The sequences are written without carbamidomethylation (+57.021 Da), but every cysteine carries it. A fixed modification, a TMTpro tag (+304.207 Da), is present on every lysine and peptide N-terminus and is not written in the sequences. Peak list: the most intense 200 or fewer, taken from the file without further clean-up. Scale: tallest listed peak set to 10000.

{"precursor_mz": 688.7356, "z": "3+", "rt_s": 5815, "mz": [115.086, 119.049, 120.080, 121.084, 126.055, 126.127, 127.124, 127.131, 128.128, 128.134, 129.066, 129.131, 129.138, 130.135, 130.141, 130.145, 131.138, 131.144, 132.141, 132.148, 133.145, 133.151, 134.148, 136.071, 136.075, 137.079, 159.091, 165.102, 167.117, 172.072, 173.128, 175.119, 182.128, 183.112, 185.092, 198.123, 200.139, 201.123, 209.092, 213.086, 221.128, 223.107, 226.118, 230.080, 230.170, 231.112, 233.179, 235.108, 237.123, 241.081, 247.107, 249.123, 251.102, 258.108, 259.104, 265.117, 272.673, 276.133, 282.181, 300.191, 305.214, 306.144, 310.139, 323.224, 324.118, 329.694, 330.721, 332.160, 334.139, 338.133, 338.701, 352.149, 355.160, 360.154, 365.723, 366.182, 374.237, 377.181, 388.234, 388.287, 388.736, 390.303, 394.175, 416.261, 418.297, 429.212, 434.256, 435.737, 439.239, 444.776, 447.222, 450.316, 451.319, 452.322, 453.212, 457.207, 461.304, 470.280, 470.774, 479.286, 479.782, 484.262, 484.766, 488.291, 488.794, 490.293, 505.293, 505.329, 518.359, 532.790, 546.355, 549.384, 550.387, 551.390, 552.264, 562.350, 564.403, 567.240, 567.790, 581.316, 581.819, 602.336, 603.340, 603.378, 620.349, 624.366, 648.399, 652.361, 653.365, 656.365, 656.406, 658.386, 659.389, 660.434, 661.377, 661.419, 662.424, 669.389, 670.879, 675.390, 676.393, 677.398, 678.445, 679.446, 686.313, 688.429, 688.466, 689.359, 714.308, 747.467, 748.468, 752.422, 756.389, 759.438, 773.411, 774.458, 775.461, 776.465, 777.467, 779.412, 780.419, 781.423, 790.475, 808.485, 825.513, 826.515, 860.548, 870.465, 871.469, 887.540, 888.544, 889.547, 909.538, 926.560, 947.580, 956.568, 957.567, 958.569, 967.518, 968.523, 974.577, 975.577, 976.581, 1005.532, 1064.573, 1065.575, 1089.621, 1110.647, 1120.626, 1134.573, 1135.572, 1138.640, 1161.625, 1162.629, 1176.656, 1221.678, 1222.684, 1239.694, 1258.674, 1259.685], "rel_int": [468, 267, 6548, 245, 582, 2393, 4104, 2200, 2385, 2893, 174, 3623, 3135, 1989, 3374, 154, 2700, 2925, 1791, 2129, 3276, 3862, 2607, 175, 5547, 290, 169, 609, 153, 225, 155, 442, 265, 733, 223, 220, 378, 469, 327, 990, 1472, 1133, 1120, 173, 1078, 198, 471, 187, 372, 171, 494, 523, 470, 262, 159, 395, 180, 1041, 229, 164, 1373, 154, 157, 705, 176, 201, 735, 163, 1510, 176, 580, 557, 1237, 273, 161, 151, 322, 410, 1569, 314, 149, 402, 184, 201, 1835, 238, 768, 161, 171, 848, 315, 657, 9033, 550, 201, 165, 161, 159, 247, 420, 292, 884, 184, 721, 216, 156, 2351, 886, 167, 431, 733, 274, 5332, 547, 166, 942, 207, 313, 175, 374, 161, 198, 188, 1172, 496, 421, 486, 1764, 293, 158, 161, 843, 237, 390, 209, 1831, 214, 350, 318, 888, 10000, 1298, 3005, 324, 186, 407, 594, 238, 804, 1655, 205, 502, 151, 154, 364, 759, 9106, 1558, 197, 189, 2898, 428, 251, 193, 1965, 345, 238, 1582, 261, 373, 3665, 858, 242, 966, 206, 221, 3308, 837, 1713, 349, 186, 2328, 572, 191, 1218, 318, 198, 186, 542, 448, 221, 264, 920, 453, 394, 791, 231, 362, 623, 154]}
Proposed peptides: {"LSGNVLSYTFQVK": "high, 99%"}
Modified residues: only the fixed ones; Precursor mass error: -3.0 ppm; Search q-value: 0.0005; Species: Homo sapiens; Residues the ladder does not order: none
Peaks accounted for: 451.319 = y1 | 550.387 = y2 | 678.445 = y3 | 825.513 = y4 | 926.560 = y5 | 1089.621 = y6 | 1176.656 = y7 | 418.297 = b1 | 505.329 = b2 | 562.350 = b3 | 676.393 = b4 | 775.461 = b5 | 888.544 = b6 | 975.577 = b7 | 1138.640 = b8 | 1239.694 = b9 | 660.434 = y3-H2O | 661.419 = y3-NH3 | 808.485 = y4-NH3 | 909.538 = y5-NH3 | 658.386 = b4-H2O | 957.567 = b7-H2O | 1120.626 = b8-H2O | 1221.678 = b9-H2O | 390.303 = a1 | 648.399 = a4 | 747.467 = a5 | 860.548 = a6 | 947.580 = a7 | 1110.647 = a8 | 172.072 = internal GN | 173.128 = internal LS-CO | 183.112 = internal LS-H2O | 201.123 = internal LS | 221.128 = internal TF-CO | 223.107 = internal SY-CO | 231.112 = internal TF-H2O | 237.123 = internal YT-CO | 247.107 = internal YT-H2O | 249.123 = internal TF | 251.102 = internal SY | 259.104 = internal SGN | 265.117 = internal YT | 276.133 = internal FQ | 282.181 = internal VLS-H2O | 300.191 = internal VLS | 334.139 = internal SYT-H2O | 352.149 = internal SYT | 377.181 = internal TFQ | 120.080 = imm. F | 136.075 = imm. Y | 305.214 = cleaved tag | 126.127 = reporter | 127.124 = reporter | 127.131 = reporter | 128.128 = reporter | 128.134 = reporter | 129.131 = reporter | 129.138 = reporter | 130.135 = reporter | 130.141 = reporter | 130.145 = reporter | 131.138 = reporter | 131.144 = reporter | 132.141 = reporter | 132.148 = reporter | 133.145 = reporter | 133.151 = reporter | 134.148 = reporter | 121.084 = imm. F 13C | 137.079 = imm. Y 13C | 452.322 = y1 13C | 551.390 = y2 13C | 659.389 = b4-H2O 13C | 662.424 = y3-NH3 13C | 677.398 = b4 13C | 679.446 = y3 13C | 748.468 = a5 13C | 776.465 = b5 13C | 777.467 = b5 13C2 | 826.515 = y4 13C | 889.547 = b6 13C | 958.569 = b7-H2O 13C | 976.581 = b7 13C | 1222.684 = b9-H2O 13C

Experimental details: Organism of origin: Homo sapiens. The digesting enzyme was trypsin. Instrument: Orbitrap Exploris 480, HCD.